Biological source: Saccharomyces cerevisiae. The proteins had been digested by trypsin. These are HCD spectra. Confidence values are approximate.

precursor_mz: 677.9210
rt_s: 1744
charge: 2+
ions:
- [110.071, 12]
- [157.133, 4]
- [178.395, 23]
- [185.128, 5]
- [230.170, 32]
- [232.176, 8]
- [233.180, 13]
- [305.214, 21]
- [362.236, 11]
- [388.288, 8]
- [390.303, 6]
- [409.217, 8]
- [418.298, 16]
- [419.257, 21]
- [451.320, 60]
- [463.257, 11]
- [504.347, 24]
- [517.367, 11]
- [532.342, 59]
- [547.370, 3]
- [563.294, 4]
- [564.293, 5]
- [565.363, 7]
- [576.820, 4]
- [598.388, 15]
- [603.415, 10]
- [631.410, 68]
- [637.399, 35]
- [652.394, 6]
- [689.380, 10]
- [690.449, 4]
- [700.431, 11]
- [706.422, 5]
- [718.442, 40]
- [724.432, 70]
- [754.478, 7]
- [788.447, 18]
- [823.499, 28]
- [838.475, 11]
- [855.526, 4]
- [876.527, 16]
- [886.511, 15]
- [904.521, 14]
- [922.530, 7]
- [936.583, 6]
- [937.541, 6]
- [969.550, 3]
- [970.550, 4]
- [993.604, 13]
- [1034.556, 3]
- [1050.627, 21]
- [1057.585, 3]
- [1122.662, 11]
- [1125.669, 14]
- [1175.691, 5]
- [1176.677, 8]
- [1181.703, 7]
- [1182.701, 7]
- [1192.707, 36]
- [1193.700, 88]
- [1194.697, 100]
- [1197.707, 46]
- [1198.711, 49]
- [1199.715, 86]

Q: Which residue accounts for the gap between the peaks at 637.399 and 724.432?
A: Spacing 87.033 -> serine (S), residue mass 87.032.

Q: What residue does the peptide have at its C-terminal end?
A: K (lysine).

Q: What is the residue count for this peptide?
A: 7 residues long.

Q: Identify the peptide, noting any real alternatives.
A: (tmtpro)-GGIVSWK(tmtpro)
Assignment confidence: firm, 99%

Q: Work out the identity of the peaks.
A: intact tag = 305.21 | b1 = 362.24 | b2 = 419.26 | y1 = 451.32 | a3 = 504.35 | b3 = 532.34 | a4 = 603.42 | b4 = 631.41 | y2 = 637.40 | a5 = 690.45 | b5-H2O = 700.43 | y3-H2O = 706.42 | b5 = 718.44 | y3 = 724.43 | y4 = 823.50 | a6 = 876.53 | b6-H2O = 886.51 | b6 = 904.52 | y5 = 936.58 | y6 = 993.60

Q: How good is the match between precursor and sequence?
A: The m/z should be 677.9206 in theory, so the error is +0.6 ppm.

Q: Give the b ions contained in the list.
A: b1, b2, b3, b4, b5 and b6.